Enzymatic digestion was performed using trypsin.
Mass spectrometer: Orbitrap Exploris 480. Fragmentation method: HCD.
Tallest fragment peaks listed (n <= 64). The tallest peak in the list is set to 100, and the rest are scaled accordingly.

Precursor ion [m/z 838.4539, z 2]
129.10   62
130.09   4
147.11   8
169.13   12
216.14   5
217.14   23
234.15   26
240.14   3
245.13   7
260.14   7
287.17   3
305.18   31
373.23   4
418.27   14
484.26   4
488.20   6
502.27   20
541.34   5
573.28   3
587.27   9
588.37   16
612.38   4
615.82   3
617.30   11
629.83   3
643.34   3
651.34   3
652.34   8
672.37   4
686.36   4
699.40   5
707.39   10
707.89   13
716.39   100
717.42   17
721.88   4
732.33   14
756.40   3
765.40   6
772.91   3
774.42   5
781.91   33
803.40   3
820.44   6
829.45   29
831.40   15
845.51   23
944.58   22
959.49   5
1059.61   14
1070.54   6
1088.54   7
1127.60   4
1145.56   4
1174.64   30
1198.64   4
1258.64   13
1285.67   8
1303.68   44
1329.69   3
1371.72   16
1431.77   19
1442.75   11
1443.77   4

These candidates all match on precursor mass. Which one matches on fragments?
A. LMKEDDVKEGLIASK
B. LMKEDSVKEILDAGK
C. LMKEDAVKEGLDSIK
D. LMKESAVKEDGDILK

Candidate A, LMKEDDVKEGLIASK.

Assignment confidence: secure, 99%
Annotated peaks: y(1)-H2O 129.10, y(1)-NH3 130.09, y(1) 147.11, y(2)-H2O 216.14, a(2) 217.14, y(2) 234.15, b(2) 245.13, internal MK 260.14, y(3)-H2O 287.17, y(3) 305.18, b(3) 373.23, y(4) 418.27, b(4)-H2O 484.26, internal KEDD 488.20, b(4) 502.27, b(10)^2 573.28, y(6) 588.37, b(5) 617.30, b(11)^2 629.83, y(12)-H2O^2 643.34, y(12)^2 652.34, b(12)^2 686.36, y(7)-H2O 699.40, y(13)-H2O^2 707.39, y(13)-H2O^2+i 707.89, y(13)^2 716.39, y(7) 717.42, b(13)^2 721.88, b(6) 732.33, b(14)^2 765.40, y(14)-H2O^2 772.91, y(14)^2 781.91, a(7) 803.40, prec-H2O^2 829.45, b(7) 831.40, y(8) 845.51, y(9) 944.58, b(8) 959.49, y(10) 1059.61, b(9) 1088.54, b(10) 1145.56, y(11) 1174.64, b(11) 1258.64, y(12)-H2O 1285.67, y(12) 1303.68, b(12) 1371.72, y(13) 1431.77, b(13) 1442.75